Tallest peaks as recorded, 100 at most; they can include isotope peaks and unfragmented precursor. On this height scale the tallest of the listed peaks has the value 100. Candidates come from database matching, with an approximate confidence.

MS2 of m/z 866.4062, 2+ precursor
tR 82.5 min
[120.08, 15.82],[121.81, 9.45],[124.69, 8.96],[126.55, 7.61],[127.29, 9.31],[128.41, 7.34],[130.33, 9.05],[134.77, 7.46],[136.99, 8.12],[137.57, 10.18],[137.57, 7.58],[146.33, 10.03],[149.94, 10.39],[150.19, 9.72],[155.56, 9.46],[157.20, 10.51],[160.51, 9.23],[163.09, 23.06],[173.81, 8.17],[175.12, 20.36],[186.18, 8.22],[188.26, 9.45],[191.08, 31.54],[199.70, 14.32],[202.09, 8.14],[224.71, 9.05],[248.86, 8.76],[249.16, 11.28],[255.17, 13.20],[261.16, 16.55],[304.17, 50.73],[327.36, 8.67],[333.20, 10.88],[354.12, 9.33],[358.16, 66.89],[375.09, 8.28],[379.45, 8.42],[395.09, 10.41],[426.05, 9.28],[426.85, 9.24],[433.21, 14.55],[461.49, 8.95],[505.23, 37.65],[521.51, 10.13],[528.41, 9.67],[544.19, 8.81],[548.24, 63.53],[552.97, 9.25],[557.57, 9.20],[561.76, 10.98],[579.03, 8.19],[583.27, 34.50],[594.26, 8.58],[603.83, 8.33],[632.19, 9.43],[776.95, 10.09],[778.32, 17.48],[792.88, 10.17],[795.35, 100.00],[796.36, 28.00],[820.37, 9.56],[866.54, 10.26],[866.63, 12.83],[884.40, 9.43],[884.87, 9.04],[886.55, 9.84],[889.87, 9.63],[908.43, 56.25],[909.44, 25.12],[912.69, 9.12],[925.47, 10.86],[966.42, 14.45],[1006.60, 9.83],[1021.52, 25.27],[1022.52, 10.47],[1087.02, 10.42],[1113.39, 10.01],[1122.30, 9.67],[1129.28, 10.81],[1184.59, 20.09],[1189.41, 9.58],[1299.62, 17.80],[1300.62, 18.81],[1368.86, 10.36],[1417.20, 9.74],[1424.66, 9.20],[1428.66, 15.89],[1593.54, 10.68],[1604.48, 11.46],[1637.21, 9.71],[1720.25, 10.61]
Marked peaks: 175.12 -> y1 +R; 583.27 -> y4 +TC[+57.0215]F; 795.35 -> y6 +PD; 908.43 -> y7 +L; 1021.52 -> y8 +L; 1428.66 -> y11 +EDY; 191.08 -> b1 +[+43.0058]-F; 304.17 -> b2 +I; 433.21 -> b3 +E; 548.24 -> b4 +D; 778.32 -> y6-NH3; 163.09 -> a1; 358.16 -> internal IED; 120.08 -> Imm-F; 909.44 -> y7 isotope; 1022.52 -> y8 isotope
Ranking:
- [+43.0058]-FIEDYLLPDTC[+57.0215]FR, 99%
Chemical formula: C79H114N18O24S; Monoisotopic mass: 1730.7974 Da; Explained intensity: 41%; Bonds covered: 9 of 12; Source protein: 2'-5'-oligoadenylate synthase 1 (OAS1, P00973); Position in protein: 15-27; Order not fixed by the main ion series: P8-D9, T10-F12

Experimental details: Organism of origin: Homo sapiens. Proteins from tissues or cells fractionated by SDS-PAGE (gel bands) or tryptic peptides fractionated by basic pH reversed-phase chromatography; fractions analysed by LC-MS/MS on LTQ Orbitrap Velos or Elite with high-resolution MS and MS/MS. Proteolysis was carried out with trypsin. Fragmentation was done with HCD.